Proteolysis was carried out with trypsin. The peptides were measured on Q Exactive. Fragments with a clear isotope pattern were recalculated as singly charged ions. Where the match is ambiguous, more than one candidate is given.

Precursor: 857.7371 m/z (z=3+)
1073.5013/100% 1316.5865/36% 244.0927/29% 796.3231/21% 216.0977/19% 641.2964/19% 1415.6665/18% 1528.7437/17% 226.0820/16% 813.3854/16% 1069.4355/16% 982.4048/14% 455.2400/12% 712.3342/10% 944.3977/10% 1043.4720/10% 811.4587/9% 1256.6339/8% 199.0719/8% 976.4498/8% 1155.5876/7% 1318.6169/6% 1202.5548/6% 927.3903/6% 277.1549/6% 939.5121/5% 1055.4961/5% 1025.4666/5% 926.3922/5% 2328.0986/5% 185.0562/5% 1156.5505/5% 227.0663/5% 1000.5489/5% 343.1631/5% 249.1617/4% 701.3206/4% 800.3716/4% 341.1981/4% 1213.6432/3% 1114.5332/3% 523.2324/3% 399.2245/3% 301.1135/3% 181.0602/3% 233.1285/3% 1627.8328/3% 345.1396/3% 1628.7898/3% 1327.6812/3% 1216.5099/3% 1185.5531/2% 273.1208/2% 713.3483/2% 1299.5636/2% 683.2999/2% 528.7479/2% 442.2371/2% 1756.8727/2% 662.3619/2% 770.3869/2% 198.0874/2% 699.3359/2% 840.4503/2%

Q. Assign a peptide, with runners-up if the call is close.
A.
1) NETGGGEGIEVLVNEPYTAGEGGHGK (99%)

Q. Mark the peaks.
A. 1073.5013 = y(11), 1316.5865 = y(13), 244.0927 = b(2), 216.0977 = a(2), 641.2964 = y(7), 1415.6665 = y(14), 1528.7437 = y(15), 226.0820 = b(2)-18, 813.3854 = y(9), 455.2400 = y(5), 712.3342 = y(8), 944.3977 = b(10), 1043.4720 = b(11), 976.4498 = y(10), 1202.5548 = y(12), 927.3903 = b(10)-18 13C, 1055.4961 = y(11)-18, 1025.4666 = b(11)-18, 926.3922 = b(10)-18, 2328.0986 = y(24), 1156.5505 = b(12), 227.0663 = b(2)-17, 343.1631 = internal VNE, 341.1981 = y(3), 399.2245 = internal GIEV, 301.1135 = internal GGGE, 1627.8328 = y(16), 345.1396 = b(3), 273.1208 = internal TGGG, 1299.5636 = y(13)-17, 528.7479 = y(11)-17^2+, 1756.8727 = y(17), 699.3359 = y(14)-18^2+

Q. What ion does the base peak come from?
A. m/z 1073.5013 is y(11): the last 11 residues (PYTAGEGGHGK), charge 1+.

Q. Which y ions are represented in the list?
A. y3, y5, y7, y8, y9, y10, y11, y12, y13, y14, y15, y16, y17 and y24.

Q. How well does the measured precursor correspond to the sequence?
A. A theoretical m/z of 857.7368 puts the error at +0.4 ppm.

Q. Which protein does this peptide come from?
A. Phosphatidylinositol transfer protein N-terminal domain-containing protein (NEMVEDRAFT_v1g183595, A7RZ09), residues 32 to 57.